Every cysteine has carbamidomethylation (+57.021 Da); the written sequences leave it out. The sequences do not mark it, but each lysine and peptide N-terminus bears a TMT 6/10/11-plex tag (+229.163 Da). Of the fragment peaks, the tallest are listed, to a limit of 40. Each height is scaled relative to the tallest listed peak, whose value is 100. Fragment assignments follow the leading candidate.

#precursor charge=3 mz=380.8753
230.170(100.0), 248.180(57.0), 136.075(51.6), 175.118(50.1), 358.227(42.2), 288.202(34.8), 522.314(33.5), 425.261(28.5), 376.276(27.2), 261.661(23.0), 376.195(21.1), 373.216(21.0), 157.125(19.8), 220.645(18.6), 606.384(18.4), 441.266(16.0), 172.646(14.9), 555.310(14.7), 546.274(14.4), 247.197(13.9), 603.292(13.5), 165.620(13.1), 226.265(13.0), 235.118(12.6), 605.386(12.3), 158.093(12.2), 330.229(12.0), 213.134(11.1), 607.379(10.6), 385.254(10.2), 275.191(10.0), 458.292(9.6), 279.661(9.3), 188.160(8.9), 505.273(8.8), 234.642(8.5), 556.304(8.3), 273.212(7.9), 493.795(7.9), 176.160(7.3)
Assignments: 175.118 [y1], 288.202 [y2], 425.261 [y3], 213.134 [y3^2], 522.314 [y4], 261.661 [y4^2], 358.227 [b1], 158.093 [y1-NH3], 441.266 [b2-CH4SO], 555.310 [b3-CH4SO], 330.229 [a1], 230.170 [whole tag]
Leading candidate: QM(+15.99)NPHIR
Match confidence: high
Monoisotopic mass: 1139.6073 Da
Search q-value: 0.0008
Protein match: Ubiquitin-like modifier-activating enzyme 1 (UBA1, P22314)

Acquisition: Sample organism: Homo sapiens. Recorded for this sample: strain: SaOS-2; material: osteosarcoma cells; tmt mix: MST4 overexpression and empty vector control, three replicates each. Digestion was done with trypsin. The instrument was Orbitrap Fusion, and the fragmentation method was HCD.